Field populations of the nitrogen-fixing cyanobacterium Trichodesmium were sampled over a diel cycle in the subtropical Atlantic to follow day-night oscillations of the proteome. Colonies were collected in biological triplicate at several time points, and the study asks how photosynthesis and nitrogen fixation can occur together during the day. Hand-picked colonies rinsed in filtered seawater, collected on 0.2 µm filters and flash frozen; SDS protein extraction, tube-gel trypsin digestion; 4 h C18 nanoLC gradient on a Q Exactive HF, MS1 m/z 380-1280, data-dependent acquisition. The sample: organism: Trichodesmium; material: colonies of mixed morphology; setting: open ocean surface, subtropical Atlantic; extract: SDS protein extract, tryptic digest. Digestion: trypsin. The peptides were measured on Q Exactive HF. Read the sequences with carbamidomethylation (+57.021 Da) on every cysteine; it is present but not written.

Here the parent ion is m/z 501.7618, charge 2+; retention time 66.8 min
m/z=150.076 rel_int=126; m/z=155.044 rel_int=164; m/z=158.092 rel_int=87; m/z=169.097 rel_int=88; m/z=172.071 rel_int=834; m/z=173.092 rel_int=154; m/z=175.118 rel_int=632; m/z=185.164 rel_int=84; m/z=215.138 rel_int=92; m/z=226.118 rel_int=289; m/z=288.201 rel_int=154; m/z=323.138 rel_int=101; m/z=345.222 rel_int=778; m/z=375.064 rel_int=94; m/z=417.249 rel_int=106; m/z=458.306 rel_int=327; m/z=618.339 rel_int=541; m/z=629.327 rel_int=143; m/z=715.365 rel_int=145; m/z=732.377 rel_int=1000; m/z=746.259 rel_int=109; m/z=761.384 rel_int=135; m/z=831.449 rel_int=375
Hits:
#1 GNVNCIGIR 99%
PTMs: only the fixed ones | Elemental formula: C40H71N15O13S | Matched intensity: 75% | Bonds covered: 7 of 8 | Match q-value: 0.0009 | Observed mass: 1001.509 Da | Order not shown by the fragments: G1-N2
Matched peaks:
* 155.044 = b2-NH3
* 158.092 = y1-NH3
* 172.071 = b2
* 175.118 = y1
* 288.201 = y2
* 345.222 = y3
* 458.306 = y4
* 618.339 = y5
* 732.377 = y6
* 831.449 = y7